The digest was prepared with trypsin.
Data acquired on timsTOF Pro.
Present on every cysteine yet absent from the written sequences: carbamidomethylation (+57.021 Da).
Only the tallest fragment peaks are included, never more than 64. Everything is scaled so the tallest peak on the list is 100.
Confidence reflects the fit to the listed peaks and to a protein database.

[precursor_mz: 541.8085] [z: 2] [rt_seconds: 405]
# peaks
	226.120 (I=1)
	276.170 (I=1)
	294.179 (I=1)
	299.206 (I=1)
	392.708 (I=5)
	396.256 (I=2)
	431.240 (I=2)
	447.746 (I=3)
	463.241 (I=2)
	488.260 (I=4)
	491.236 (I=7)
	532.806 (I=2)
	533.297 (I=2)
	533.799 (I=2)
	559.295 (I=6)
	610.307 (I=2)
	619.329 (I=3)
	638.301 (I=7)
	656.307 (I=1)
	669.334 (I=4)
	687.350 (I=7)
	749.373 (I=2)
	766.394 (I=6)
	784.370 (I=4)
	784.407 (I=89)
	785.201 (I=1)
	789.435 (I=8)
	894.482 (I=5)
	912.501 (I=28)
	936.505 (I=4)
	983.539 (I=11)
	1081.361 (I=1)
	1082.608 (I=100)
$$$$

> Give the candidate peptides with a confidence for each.
VAKPQAGHFK
Posterior probability: 99%
Alternatives: nothing close

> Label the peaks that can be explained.
internal PQ at 226.120 | y2-H2O at 276.170 | y2 at 294.179 | b3 at 299.206 | y7++ at 392.708 | b4 at 396.256 | y3 at 431.240 | y4 at 488.260 | internal PQAGH at 491.236 | p-H2O++ at 532.806 | p-NH3++ at 533.297 | p-NH3++ isotope at 533.799 | y5 at 559.295 | internal PQAGHF at 638.301 | y6 at 687.350 | y7 at 784.407 | b8 at 789.435 | y8 at 912.501 | b9 at 936.505 | y9 at 983.539 | p at 1082.608

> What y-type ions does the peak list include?
y2, y3, y4, y5, y6, y7, y8 and y9.

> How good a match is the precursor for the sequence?
-0.8 ppm, based on a calculated m/z of 541.8089.

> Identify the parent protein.
Large ribosomal subunit protein uL3 (rplC, B2UMU0), residues 62 to 71.